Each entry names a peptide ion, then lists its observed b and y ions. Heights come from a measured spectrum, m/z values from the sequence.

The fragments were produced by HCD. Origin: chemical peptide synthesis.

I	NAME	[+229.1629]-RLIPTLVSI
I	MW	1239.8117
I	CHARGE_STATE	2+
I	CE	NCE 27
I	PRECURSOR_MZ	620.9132
mass                  Relative intensity    assignment
=================================================================
132.102               2.0                   y1
219.134               25.0                  y2
318.202               4.0                   y3
405.774               3.0                   b5++
462.316               26.0                  b6++
511.850               100.0                 b7++
555.366               61.0                  b8++
612.439               16.0                  b3
629.387               7.0                   y6
810.540               2.0                   b5
923.624               12.0                  b6
1022.692              19.0                  b7
1109.724              2.0                   b8

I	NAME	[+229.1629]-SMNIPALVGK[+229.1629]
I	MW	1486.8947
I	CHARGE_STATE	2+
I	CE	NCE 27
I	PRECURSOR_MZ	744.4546
mass                  Relative intensity    assignment
=================================================================
317.202               10.0                  b1
376.276               13.0                  y1
407.273               2.0                   y6++
433.297               26.0                  y2
448.243               10.0                  b2
532.366               14.0                  y3
562.286               31.0                  b3
645.450               7.0                   y4
675.370               78.0                  b4
813.540               100.0                 y6
843.460               4.0                   b6
926.624               6.0                   y7
956.544               8.0                   b7
1040.667              6.0                   y8
1055.612              10.0                  b8
1112.634              4.0                   b9
1171.707              4.0                   y9

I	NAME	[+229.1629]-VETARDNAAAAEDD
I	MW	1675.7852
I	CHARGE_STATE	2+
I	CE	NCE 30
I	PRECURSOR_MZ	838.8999
mass                  Relative intensity    assignment
=================================================================
134.045               2.0                   y1
249.072               6.0                   y2
329.239               10.0                  b1
378.114               3.0                   y3
449.151               3.0                   y4
458.281               9.0                   b2
508.272               5.0                   b7++
520.189               2.0                   y5
543.791               5.0                   b8++
559.329               3.0                   b3
579.309               14.0                  b9++
591.226               2.0                   y6
614.828               21.0                  b10++
630.366               2.0                   b4
650.346               20.0                  b11++
662.263               1.0                   y7
714.868               44.0                  b12++
772.381               100.0                 b13++
776.306               2.0                   y8
786.467               1.0                   b5
901.494               7.0                   b6
1015.537              1.0                   b7
1086.574              2.0                   b8
1118.471              2.0                   y11
1157.611              3.0                   b9
1219.519              5.0                   y12
1228.648              3.0                   b10
1299.685              3.0                   b11
1348.561              6.0                   y13

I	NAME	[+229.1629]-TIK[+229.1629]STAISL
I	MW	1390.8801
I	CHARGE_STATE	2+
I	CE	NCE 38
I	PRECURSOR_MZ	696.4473
mass                  Relative intensity    assignment
=================================================================
132.102               2.0                   y1
219.134               8.0                   y2
331.218               10.0                  b1
332.218               1.0                   y3
444.302               5.0                   b2
444.800               6.0                   b4++
495.323               39.0                  b5++
530.842               100.0                 b6++
531.342               35.0                  y8++
587.384               54.0                  b7++
630.900               25.0                  b8++
801.560               1.0                   b3
948.593               3.0                   y7
989.640               2.0                   b5
1060.677              3.0                   b6
1061.677              3.0                   y8
1173.761              1.0                   b7

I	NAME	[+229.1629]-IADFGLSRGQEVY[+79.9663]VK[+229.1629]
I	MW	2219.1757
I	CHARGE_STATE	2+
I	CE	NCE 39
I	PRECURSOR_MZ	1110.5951
mass                  Relative intensity    assignment
=================================================================
343.254               44.0                  b1
376.276               100.0                 y1
414.291               19.0                  b2
475.344               28.0                  y2
529.318               92.0                  b3
637.856               2.0                   b10++
676.387               11.0                  b4
687.853               3.0                   y9++
702.378               12.0                  b11++
718.374               19.0                  y3
733.408               18.0                  b5
751.912               7.0                   b12++
772.905               4.0                   y11++
817.442               15.0                  y4
846.440               43.0                  y12++
873.427               8.0                   b13++
922.961               3.0                   b14++
933.524               6.0                   b7
939.472               3.0                   y14++
1089.625              11.0                  b8
1131.565              9.0                   y7
1146.647              3.0                   b9
1274.705              3.0                   b10
1403.748              8.0                   b11

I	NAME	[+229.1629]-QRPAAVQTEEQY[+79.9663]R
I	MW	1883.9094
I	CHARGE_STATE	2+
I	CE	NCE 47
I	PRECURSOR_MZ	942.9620
mass                  Relative intensity    assignment
=================================================================
175.119               100.0                 y1
358.229               84.0                  b1
418.149               21.0                  y2
426.766               8.0                   b6++
490.796               33.0                  b7++
514.330               37.0                  b2
541.319               18.0                  b8++
546.207               26.0                  y3
605.841               23.0                  b9++
611.383               4.0                   b3
670.362               13.0                  b10++
675.250               4.0                   y4
682.420               5.0                   b4
753.457               14.0                  b5
852.525               11.0                  b6
905.340               6.0                   y6
980.584               9.0                   b7
1210.674              7.0                   b9
1339.717              5.0                   b10

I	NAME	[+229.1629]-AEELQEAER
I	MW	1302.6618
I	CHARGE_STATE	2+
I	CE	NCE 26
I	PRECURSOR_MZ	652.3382
mass                  Relative intensity    assignment
=================================================================
175.119               92.0                  y1
301.207               7.0                   b1
375.199               100.0                 y3
430.250               37.0                  b2
559.292               60.0                  b3
672.377               36.0                  b4
745.384               43.0                  y6
800.435               25.0                  b5
874.427               35.0                  y7
929.478               95.0                  b6
1000.515              24.0                  b7
1003.469              28.0                  y8
1129.557              87.0                  b8

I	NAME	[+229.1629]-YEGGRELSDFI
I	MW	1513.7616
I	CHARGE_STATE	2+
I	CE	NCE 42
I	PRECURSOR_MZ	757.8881
mass                  Relative intensity    assignment
=================================================================
132.102               11.0                  y1
279.170               19.0                  y2
393.234               44.0                  b1
396.714               32.0                  b5++
440.232               6.0                   y7++
461.235               15.0                  b6++
517.777               6.0                   b7++
522.276               41.0                  b2
561.293               14.0                  b8++
579.298               24.0                  b3
618.807               100.0                 b9++
636.319               29.0                  b4
692.341               4.0                   b10++
879.457               3.0                   y7
921.463               2.0                   b6
936.479               4.0                   y8
993.500               18.0                  y9
1122.543              8.0                   y10
1236.606              3.0                   b9

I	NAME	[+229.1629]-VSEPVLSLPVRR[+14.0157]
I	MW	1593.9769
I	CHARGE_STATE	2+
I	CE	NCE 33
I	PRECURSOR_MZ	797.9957
mass                  Relative intensity    assignment
=================================================================
189.135               100.0                 y1
329.239               24.0                  b1
416.271               9.0                   b2
525.843               15.0                  y9++
541.357               5.0                   y4
545.313               39.0                  b3
590.364               2.0                   y10++
633.880               5.0                   y11++
642.366               3.0                   b4
654.441               5.0                   y5
703.932               17.0                  b11++
741.434               9.0                   b5
854.518               9.0                   b6
941.551               7.0                   b7
1050.678              24.0                  y9
1054.635              9.0                   b8
1250.756              4.0                   b10
1266.753              9.0                   y11
1406.857              38.0                  b11

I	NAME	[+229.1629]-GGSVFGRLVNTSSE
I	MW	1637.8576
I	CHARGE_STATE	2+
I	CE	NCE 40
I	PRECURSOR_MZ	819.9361
mass                  Relative intensity    assignment
=================================================================
148.060               19.0                  y1
235.092               32.0                  y2
287.192               22.0                  b1
322.124               7.0                   y3
344.213               14.0                  b2
423.172               3.0                   y4
431.245               48.0                  b3
445.756               54.0                  b7++
530.314               100.0                 b4
537.215               2.0                   y5
551.832               8.0                   b9++
608.854               13.0                  b10++
659.377               12.0                  b11++
677.382               46.0                  b5
702.893               7.0                   b12++
734.403               22.0                  b6
746.409               8.0                   b13++
890.505               5.0                   b7
905.469               2.0                   y8
962.490               9.0                   y9
1003.589              2.0                   b8
1102.657              2.0                   b9
1109.559              9.0                   y10
1208.627              3.0                   y11
1216.700              3.0                   b10
1295.659              3.0                   y12
1352.680              11.0                  y13

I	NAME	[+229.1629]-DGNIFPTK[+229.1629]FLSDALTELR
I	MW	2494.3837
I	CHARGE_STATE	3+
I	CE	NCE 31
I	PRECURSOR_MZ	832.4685
mass                  Relative intensity    assignment
=================================================================
175.119               40.0                  y1
288.203               53.0                  y2
345.197               75.0                  b1
402.219               5.0                   b2
417.246               5.0                   y3
516.262               15.0                  b3
518.293               5.0                   y4
629.346               33.0                  b4
631.377               6.0                   y5
666.390               29.0                  b8++
702.414               73.0                  y6
739.924               25.0                  b9++
761.446               10.0                  y11++
776.414               39.0                  b5
796.466               27.0                  b10++
811.969               3.0                   y12++
839.982               9.0                   b11++
860.496               52.0                  y13++
897.496               100.0                 b12++
904.473               21.0                  y8
933.014               17.0                  b13++
934.030               32.0                  y14++
974.514               5.0                   b7
989.556               19.0                  b14++
990.572               17.0                  y15++
1017.557              16.0                  y9
1040.080              14.0                  b15++
1047.594              6.0                   y16++
1076.104              79.0                  y17++
1104.601              57.0                  b16++
1161.143              37.0                  b17++
1164.626              16.0                  y10
1622.932              3.0                   y12
1719.984              6.0                   y13

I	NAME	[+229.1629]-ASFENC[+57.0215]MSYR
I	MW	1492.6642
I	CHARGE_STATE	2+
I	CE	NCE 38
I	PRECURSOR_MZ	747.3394
mass                  Relative intensity    assignment
=================================================================
175.119               100.0                 y1
301.207               28.0                  b1
338.182               14.0                  y2
388.239               27.0                  b2
425.214               6.0                   y3
535.308               21.0                  b3
556.255               7.0                   y4
664.350               36.0                  b4
716.285               6.0                   y5
778.393               37.0                  b5
830.328               19.0                  y6
938.424               24.0                  b6
1069.464              5.0                   b7
1106.439              7.0                   y8
1156.496              5.0                   b8
1193.471              21.0                  y9

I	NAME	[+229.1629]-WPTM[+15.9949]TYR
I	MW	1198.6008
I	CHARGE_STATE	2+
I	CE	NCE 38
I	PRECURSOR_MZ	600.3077
mass                  Relative intensity    assignment
=================================================================
175.119               55.6                  y1
338.182               19.2                  y2
392.687               1.0                   y6++
416.250               100.0                 b1
439.230               9.1                   y3
513.302               2.0                   b2
586.265               1.0                   y4
614.350               15.1                  b3
761.385               4.0                   b4
784.366               15.1                  y6
862.433               5.1                   b5
1025.496              1.0                   b6

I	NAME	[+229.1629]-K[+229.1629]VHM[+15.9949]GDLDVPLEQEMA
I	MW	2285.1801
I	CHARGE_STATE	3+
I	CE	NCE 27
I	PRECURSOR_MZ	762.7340
mass                  Relative intensity    assignment
=================================================================
221.095               11.0                  y2
350.138               3.0                   y3
478.197               2.0                   y4
571.823               5.0                   b6++
628.365               3.0                   b7++
685.879               28.0                  b8++
735.413               100.0                 b9++
783.939               4.0                   b10++
817.376               6.0                   y7
840.481               22.0                  b11++
905.003               26.0                  b12++
969.032               8.0                   b13++
1033.553              8.0                   b14++